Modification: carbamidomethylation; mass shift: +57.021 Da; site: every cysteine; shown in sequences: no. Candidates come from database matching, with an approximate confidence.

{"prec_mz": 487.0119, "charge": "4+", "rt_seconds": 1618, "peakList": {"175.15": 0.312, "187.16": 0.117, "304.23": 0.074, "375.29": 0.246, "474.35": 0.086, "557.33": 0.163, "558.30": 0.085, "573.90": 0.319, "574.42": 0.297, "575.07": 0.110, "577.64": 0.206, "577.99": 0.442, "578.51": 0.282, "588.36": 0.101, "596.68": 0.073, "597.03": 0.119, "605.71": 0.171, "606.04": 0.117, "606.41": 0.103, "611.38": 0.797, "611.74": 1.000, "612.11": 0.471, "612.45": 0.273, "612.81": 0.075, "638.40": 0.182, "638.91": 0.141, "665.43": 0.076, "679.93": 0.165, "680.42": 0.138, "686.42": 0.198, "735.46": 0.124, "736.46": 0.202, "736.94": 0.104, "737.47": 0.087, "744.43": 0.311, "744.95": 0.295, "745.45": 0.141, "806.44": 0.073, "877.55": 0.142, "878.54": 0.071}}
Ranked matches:
#1 ITSRPDELRAAFNVAER | almost certain, 99%
Elemental formula: C83H137N27O27
Theoretical neutral mass: 1944.0177 Da
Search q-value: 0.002
Observed mass: 1944.018 Da
Ion assignments: 175.15 -> y1, 304.23 -> y2, 375.29 -> y3, 474.35 -> y4, 588.36 -> y5, 735.46 -> y6, 806.44 -> y7, 877.55 -> y8, 573.90 -> y10++, 638.40 -> y11++, 744.43 -> y13++, 577.99 -> y15+++, 611.74 -> y16+++, 606.04 -> b11++, 736.46 -> b13++, 597.03 -> b11-H2O++, 187.16 -> a2, 878.54 -> y8 13C

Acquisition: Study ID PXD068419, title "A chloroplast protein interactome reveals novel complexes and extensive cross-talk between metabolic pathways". Source species: Chlamydomonas reinhardtii. Sample conditions: material: cells; genotype: expressing Venus-3xFLAG-tagged chloroplast protein; treatment: anti-FLAG affinity purification; medium: TP medium, air bubbling, 150 umol photons m-2 s-1 light; extract: FLAG pull-down eluate, in-gel tryptic digest. Enzyme: trypsin. Instrument used: Orbitrap Fusion Lumos. Fragment m/z values are accurate only to about 0.5.